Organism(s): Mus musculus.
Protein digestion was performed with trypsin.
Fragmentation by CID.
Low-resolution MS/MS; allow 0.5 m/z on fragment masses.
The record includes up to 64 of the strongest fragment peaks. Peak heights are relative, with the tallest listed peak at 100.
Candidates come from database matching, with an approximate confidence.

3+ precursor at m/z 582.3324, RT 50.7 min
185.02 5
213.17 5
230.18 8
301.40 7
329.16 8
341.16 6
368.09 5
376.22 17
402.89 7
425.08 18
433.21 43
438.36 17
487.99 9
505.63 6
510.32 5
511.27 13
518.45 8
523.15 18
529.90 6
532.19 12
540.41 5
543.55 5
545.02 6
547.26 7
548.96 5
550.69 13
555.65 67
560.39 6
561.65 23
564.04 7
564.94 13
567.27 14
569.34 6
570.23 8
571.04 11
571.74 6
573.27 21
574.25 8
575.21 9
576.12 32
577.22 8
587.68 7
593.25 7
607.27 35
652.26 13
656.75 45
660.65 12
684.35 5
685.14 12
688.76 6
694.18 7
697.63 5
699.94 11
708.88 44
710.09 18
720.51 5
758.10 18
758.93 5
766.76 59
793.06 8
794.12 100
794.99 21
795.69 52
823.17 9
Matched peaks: 766.76 is y11^2, 656.75 is b11^2, 433.21 is y2, 607.27 is b10^2, 425.08 is b4, 376.22 is y1, 550.69 is b9^2, 660.65 is y9^2, 532.19 is y3, 540.41 is b5, 213.17 is b2, 185.02 is a2
Candidates:
#1 IVLVDDREC[+57.0215]LVGK[+229.1629] (99%)
Mods: carbamidomethylation on C9 and a TMT 6/10/11-plex tag on K13 | Calculated monoisotopic mass: 1743.9756 Da | Intensity explained: 27% | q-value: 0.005 | From protein: Phosphoribosylformylglycinamidine synthase (Pfas, Q5SUR0) | Location: 598-610 | Organism: Mus musculus | Precursor neutral mass: 1743.975 Da | Residues the ladder does not order: I1-V2, L3-V4, D6-C9